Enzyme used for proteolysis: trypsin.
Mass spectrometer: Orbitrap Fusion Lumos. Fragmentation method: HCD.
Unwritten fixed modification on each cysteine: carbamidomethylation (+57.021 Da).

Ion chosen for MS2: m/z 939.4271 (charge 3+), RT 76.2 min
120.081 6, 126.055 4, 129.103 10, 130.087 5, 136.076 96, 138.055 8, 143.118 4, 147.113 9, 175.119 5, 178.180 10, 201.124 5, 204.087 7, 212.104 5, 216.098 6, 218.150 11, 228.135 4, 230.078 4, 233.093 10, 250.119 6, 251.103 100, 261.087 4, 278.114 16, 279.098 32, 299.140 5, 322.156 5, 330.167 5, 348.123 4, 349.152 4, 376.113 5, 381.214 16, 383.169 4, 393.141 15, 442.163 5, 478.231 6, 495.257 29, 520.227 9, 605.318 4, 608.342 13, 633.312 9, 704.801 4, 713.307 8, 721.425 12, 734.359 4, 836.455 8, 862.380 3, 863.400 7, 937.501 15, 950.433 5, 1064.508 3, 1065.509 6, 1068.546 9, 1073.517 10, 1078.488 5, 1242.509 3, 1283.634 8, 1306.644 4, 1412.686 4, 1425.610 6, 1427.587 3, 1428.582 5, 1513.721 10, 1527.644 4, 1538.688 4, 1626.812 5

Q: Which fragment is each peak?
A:
147.113: y1 +K
218.150: y2 +A
381.214: y3 +Y
495.257: y4 +N
608.342: y5 +I
721.425: y6 +L
836.455: y7 +D
937.501: y8 +T
1068.546: y9 +M
1283.634: y11 +SQ
1412.686: y12 +E
1513.721: y13 +T
1626.812: y14 +L
1073.517: y19^2+
279.098: b2 +DY
442.163: b3 +Y
129.103: y1-H2O
130.087: y1-NH3
201.124: y2-NH3
478.231: y4-NH3
633.312: y11-H2O^2+
1064.508: y19-H2O^2+
261.087: b2-H2O
251.103: a2
212.104: PN internal
216.098: SQ internal
228.135: IN internal
230.078: ND internal
250.119: YN-CO internal
278.114: YN internal
330.167: TDL internal
348.123: MTD internal
349.152: NYA internal
383.169: PNGN internal
393.141: YND internal
520.227: PNGNH internal
136.076: immonium Y

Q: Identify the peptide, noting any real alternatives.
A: DYYNDPNGNHLTESQMTDLINYAK, firm, 99%

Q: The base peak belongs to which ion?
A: The peak at m/z 251.103 is assigned to a2, which represents the first 2 residues (DY), charge 1+, minus CO.

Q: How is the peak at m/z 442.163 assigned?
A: m/z 442.163 is labelled b3, which refers to the first 3 residues (DYY), charge 1+.

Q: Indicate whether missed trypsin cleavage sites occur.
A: Zero missed sites.

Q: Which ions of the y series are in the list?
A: y1, y2, y3, y4, y5, y6, y7, y8, y9, y11, y12, y13, y14 and y19.